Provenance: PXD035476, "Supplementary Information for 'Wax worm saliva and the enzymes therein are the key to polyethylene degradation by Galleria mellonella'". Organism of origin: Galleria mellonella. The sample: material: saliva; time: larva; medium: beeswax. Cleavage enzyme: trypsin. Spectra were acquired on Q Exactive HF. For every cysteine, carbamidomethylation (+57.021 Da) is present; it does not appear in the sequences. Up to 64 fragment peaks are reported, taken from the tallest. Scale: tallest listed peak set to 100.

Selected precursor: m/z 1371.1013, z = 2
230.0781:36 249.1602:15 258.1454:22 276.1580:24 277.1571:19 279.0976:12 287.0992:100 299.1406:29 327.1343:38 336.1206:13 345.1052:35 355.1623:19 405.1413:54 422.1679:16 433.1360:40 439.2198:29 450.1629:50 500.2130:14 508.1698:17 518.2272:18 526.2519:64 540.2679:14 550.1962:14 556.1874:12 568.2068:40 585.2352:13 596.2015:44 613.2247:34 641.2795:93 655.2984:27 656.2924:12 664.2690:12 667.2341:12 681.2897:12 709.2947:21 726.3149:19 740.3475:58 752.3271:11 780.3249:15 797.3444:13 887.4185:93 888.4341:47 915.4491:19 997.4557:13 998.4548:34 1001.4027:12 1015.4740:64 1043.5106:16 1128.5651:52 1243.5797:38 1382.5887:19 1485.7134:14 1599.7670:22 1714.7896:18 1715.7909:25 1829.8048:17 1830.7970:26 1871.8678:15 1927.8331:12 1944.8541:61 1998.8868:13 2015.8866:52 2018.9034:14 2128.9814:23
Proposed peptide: NGDYYLAN(+0.98)DDNIEDIQFVDSYEK
Reliability: likely
Lower-ranked matches: NGDYYLANDDN(+0.98)IEDIQFVDSYEK, long shot
The doubt is over which residue is modified.
Source protein: Arylphorin-like (LOC113516215, A0ABM3N0F0)
Protein positions: 317-339
Species: Galleria mellonella
Precursor neutral mass: 2740.188 Da
Ions assigned for the first candidate: 276.1580 is y2, 439.2198 is y3, 526.2519 is y4, 641.2795 is y5, 740.3475 is y6, 887.4185 is y7, 1015.4740 is y8, 1128.5651 is y9, 1243.5797 is y10, 1485.7134 is y12, 1599.7670 is y13, 1714.7896 is y14, 1829.8048 is y15, 1944.8541 is y16, 2015.8866 is y17, 2128.9814 is y18, 287.0992 is b3, 450.1629 is b4, 613.2247 is b5, 726.3149 is b6, 797.3444 is b7, 258.1454 is y2-H2O, 997.4557 is y8-H2O, 998.4548 is y8-NH3, 1927.8331 is y16-NH3, 433.1360 is b4-NH3, 596.2015 is b5-NH3, 709.2947 is b6-NH3, 780.3249 is b7-NH3, 422.1679 is a4, 585.2352 is a5, 230.0781 is internal DN, 249.1602 is internal YL-CO, 277.1571 is internal YL, 279.0976 is internal DY, 299.1406 is internal YY-CO, 327.1343 is internal YY, 336.1206 is internal GDY, 345.1052 is internal DDN, 1715.7909 is y14 isotope, 1830.7970 is y15 isotope